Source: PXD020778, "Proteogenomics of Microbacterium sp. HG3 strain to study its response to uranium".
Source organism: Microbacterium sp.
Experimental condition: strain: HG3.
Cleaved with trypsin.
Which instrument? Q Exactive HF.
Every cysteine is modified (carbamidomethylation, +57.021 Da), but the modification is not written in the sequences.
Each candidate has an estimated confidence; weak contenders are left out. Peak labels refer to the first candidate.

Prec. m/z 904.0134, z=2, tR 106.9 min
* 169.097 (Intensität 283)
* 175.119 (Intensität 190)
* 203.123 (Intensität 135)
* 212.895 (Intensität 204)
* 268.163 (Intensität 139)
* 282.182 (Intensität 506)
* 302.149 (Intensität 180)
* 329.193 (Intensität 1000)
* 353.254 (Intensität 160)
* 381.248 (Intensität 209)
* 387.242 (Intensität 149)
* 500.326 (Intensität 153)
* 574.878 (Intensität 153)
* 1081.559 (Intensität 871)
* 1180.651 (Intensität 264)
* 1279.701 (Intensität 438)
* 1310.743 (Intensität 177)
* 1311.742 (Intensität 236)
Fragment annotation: 175.12 is y1 +R | 329.19 is y3 +PG | 1081.56 is y11 | 1279.70 is y13 +VV | 302.15 is b3 +FGP | 381.25 is int(GPLI)
Interpretation: FGPLIVVPEALAVGDPGR - 90%
PTMs: none | Share of listed intensity explained: 53% | Cleavages seen: 5 of 17 | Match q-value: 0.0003 | Stretches of unproven order: F1-P3, P8-D15, P16-G17